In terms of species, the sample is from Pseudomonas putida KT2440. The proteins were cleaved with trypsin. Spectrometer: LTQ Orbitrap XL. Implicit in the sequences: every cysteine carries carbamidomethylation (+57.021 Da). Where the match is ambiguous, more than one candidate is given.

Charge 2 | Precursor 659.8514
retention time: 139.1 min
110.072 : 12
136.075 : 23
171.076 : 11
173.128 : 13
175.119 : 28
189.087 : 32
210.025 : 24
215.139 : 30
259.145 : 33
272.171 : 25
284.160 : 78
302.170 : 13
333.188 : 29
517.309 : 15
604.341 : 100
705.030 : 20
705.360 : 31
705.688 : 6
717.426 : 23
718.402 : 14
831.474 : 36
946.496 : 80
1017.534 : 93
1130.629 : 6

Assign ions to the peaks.
y1 175.119 | y3 333.188 | y5 517.309 | y6 604.341 | y7 717.426 | y8 831.474 | y9 946.496 | y10 1017.534 | b2 189.087 | b3 302.170 | b2-H2O 171.076 | b3-H2O 284.160 | TL internal 215.139

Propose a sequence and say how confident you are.
STLADNLSAISAR - 99%

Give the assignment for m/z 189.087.
m/z 189.087 is b2: the first 2 residues (ST), charge 1+.

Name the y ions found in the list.
y1, y3, y5, y6, y7, y8, y9 and y10.

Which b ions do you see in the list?
b2 and b3.